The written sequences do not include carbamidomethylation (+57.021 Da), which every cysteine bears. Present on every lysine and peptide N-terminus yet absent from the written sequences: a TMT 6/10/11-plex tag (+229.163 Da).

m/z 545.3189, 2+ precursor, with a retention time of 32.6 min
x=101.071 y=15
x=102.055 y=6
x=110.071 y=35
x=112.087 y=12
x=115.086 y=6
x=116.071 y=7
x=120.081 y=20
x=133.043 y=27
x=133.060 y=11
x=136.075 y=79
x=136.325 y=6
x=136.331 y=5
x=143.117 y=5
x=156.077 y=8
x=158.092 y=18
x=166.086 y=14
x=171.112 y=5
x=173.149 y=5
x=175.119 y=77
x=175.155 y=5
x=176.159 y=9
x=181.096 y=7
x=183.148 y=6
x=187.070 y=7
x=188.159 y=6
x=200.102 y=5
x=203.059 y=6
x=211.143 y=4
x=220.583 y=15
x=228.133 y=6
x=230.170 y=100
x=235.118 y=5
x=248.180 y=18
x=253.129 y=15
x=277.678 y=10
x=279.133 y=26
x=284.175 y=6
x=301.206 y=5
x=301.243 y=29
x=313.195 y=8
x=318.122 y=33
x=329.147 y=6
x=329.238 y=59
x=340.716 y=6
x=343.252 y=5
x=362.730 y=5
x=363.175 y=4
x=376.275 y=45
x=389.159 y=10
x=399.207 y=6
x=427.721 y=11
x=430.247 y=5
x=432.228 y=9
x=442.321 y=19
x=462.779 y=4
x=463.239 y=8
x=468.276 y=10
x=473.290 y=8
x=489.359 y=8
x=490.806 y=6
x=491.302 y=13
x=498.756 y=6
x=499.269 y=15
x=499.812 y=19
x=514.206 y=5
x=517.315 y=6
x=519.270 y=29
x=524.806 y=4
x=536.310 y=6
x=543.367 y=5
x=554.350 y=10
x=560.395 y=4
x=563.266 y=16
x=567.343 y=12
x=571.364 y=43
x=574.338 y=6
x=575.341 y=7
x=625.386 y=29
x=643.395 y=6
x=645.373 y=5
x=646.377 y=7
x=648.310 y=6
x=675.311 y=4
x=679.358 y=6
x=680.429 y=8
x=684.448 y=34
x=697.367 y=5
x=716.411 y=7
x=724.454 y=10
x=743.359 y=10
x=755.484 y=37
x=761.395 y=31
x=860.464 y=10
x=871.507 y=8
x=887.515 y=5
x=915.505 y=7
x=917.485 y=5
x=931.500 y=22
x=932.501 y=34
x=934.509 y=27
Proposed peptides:
1. VLELACR [99%]
PTMs: only the fixed ones
Theoretical neutral mass: 1088.6215 Da
Mass error: +1.6 ppm
Share of listed intensity explained: 40%
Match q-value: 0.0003
Measured neutral mass: 1088.623 Da
Residues the ladder does not order: none
Marked peaks: 102.06 imm. E | 112.09 imm. R-NH3 | 133.04 imm. C(cam) | 158.09 y1-NH3 | 175.12 y1 | 230.17 tag ion | 301.24 a1 | 318.12 y2-NH3 | 329.24 b1 | 389.16 y3-NH3 | 442.32 b2 | 519.27 y4 | 536.31 parent-H2O^2 | 543.37 a3 | 571.36 b3 | 648.31 y5 | 684.45 b4 | 755.48 b5 | 761.40 y6

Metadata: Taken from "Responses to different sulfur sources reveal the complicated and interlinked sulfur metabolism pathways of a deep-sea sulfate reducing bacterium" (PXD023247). Organism(s): Oceanidesulfovibrio marinus. Conditions of this sample: run type: fraction series; strain: CS1; material: cells. Digestion was done with trypsin. Which instrument and fragmentation? Q Exactive Plus and HCD.